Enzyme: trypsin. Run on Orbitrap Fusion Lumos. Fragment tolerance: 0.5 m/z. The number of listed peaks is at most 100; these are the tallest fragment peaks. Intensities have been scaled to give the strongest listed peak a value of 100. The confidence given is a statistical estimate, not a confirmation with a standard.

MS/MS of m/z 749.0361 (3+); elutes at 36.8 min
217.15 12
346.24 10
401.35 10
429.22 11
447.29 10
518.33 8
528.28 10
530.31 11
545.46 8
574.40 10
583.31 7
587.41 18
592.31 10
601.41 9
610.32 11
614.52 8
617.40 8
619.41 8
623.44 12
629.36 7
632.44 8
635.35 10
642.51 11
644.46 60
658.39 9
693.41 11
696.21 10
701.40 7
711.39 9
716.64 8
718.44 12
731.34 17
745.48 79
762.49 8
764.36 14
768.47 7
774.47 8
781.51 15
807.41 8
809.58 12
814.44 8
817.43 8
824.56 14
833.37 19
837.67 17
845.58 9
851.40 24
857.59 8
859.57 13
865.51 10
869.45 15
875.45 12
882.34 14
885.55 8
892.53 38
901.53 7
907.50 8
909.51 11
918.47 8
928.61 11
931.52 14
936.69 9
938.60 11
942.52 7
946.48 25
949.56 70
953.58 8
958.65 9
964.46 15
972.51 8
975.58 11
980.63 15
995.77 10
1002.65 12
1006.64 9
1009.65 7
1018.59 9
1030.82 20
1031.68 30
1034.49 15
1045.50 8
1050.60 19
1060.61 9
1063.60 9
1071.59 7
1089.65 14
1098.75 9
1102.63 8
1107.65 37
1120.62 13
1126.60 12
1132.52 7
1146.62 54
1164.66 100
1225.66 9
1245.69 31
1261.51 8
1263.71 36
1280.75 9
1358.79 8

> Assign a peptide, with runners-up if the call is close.
TDETYTASIVGGTGFTGGELLR [99%]

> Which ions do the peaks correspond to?
217.15 -> b2 | 346.24 -> b3 | 401.35 -> y3 | 429.22 -> b4-H2O | 447.29 -> b4 | 530.31 -> y4 | 545.46 -> y11-H2O^2 | 587.41 -> y5 | 592.31 -> b5-H2O | 610.32 -> b5 | 632.44 -> y13^2 | 644.46 -> y6 | 711.39 -> b6 | 745.48 -> y7 | 764.36 -> b7-H2O | 851.40 -> b8-H2O | 869.45 -> b8 | 892.53 -> y8 | 931.52 -> y9-H2O | 949.56 -> y9 | 964.46 -> b9-H2O | 1050.60 -> y10 | 1063.60 -> b10-H2O or y21-H2O^2 | 1107.65 -> y11 | 1164.66 -> y12 | 1263.71 -> y13 | 1358.79 -> y14-H2O

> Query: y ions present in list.
y3, y4, y5, y6, y7, y8, y9, y10, y11, y12 and y13.

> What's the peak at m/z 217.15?
Peak m/z 217.15 -> b2: the first 2 residues (TD), charge 1+.

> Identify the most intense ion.
For m/z 1164.66, the assignment is y12: the last 12 residues (GGTGFTGGELLR), charge 1+.